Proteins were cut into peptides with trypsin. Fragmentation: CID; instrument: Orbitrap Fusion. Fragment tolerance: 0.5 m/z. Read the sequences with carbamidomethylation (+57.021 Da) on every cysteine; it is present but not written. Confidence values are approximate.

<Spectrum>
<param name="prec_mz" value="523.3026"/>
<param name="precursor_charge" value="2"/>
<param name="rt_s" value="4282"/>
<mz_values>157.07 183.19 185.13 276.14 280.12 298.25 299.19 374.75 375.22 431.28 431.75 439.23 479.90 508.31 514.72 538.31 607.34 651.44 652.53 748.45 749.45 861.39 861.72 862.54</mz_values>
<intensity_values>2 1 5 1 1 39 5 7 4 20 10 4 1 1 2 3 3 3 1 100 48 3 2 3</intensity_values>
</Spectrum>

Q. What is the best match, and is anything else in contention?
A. SPIPLVYTR, 99%

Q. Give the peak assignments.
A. b2 = 185.13 | y2 = 276.14 | b3 = 298.25 | y6++ = 374.75 | y7++ = 431.28 | y3 = 439.23 | b5 = 508.31 | y4 = 538.31 | b6 = 607.34 | y5 = 651.44 | y5 M+1 = 652.53 | y6 = 748.45 | y6 M+1 = 749.45 | y7 = 861.39

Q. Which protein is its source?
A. Uncharacterized protein (AB1Y20_009391, A0AB34K3Q1), residues 324 to 332 (not unique: other genes encoding it, 1).

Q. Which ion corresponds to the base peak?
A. The identity of the m/z 748.45 peak is y6: the last 6 residues (PLVYTR), charge 1+.

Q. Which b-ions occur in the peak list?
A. b2, b3, b5 and b6.

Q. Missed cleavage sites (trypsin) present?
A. It has none.